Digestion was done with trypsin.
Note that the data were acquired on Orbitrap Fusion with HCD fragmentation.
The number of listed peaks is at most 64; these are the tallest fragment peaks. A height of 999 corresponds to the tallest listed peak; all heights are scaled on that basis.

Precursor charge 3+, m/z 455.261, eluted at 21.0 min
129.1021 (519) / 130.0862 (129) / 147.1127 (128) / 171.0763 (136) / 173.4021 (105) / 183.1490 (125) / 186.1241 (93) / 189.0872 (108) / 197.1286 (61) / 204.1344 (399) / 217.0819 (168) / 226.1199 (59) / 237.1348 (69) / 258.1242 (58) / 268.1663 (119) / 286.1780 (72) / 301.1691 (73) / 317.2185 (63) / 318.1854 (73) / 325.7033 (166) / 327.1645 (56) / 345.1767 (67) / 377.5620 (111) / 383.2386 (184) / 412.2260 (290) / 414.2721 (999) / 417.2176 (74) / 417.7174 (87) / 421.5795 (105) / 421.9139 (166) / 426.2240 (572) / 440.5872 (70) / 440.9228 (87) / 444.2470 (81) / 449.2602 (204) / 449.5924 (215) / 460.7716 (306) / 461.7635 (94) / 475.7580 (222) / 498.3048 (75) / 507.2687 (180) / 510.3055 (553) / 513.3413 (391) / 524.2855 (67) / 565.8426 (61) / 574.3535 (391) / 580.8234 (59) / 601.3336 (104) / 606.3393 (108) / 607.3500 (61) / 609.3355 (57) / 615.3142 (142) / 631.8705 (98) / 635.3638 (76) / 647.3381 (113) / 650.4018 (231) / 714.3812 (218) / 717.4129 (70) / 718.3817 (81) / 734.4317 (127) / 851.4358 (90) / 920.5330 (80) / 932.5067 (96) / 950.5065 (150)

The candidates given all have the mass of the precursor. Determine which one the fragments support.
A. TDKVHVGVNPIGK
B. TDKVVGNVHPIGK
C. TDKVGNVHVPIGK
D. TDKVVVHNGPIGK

Answer: C (TDKVGNVHVPIGK). Ion matches (b and y): 17 for A, 20 for B, 24 for C and 17 for D.

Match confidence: confident, 99%
Peaks accounted for:
147.1127	y1
204.1344	y2
317.2185	y3
414.2721	y4
513.3413	y5
650.4018	y6
325.7033	y6(2+)
920.5330	y9
460.7716	y9(2+)
510.3055	y10(2+)
574.3535	y11(2+)
383.2386	y11(3+)
631.8705	y12(2+)
421.5795	y12(3+)
217.0819	b2
345.1767	b3
444.2470	b4
615.3142	b6
714.3812	b7
851.4358	b8
426.2240	b8(2+)
950.5065	b9
475.7580	b9(2+)
524.2855	b10(2+)
580.8234	b11(2+)
609.3355	b12(2+)
129.1021	y1-H2O
130.0862	y1-NH3
186.1241	y2-H2O
565.8426	y11-NH3(2+)
327.1645	b3-H2O
417.2176	b8-H2O(2+)
932.5067	b9-H2O
189.0872	a2
449.2602	p-H2O(3+)
449.5924	p-NH3(3+)
197.1286	int(VP)
237.1348	int(VH)
268.1663	int(PIG)